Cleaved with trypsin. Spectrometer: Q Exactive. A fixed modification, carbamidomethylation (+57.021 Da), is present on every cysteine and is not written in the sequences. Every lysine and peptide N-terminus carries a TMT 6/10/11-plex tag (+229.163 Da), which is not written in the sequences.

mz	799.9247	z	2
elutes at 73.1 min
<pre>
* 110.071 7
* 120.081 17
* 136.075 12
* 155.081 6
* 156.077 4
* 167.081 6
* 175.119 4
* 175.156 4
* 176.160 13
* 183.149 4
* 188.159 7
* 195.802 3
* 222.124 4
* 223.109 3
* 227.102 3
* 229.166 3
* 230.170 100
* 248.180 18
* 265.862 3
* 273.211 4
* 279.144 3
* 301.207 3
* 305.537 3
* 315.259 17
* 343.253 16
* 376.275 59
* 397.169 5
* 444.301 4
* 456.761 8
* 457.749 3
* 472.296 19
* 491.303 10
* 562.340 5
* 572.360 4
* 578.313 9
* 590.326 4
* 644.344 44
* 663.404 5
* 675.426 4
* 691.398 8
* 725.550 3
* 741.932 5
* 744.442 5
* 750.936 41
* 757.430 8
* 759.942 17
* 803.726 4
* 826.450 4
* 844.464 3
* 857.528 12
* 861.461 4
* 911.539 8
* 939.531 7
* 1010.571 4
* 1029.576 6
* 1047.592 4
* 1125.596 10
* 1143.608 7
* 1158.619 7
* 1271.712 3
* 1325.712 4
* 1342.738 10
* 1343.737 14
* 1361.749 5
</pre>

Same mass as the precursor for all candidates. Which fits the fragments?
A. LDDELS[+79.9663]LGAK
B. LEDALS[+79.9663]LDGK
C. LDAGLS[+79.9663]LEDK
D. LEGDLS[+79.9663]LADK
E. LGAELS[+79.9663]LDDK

D, sequence LEGDLS[+79.9663]LADK. Match counts for b and y ions: 2 for A, 3 for B, 3 for C, 8 for D and 3 for E.

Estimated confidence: high, 99%
Fragment annotation:
| m/z | ion |
|---|---|
| 376.275 | y1 |
| 491.303 | y2 |
| 562.340 | y3 |
| 675.426 | y4 |
| 343.253 | b1 |
| 472.296 | b2 |
| 644.344 | b4 |
| 757.430 | b5 |
| 744.442 | y5-H3PO4 |
| 857.528 | y6-H3PO4 |
| 1029.576 | y8-H3PO4 |
| 1158.619 | y9-H3PO4 |
| 826.450 | b6-H3PO4 |
| 939.531 | b7-H3PO4 |
| 1010.571 | b8-H3PO4 |
| 1125.596 | b9-H3PO4 |
| 315.259 | a1 |
| 444.301 | a2 |
| 750.936 | p-H3PO4++ |
| 230.170 | intact tag |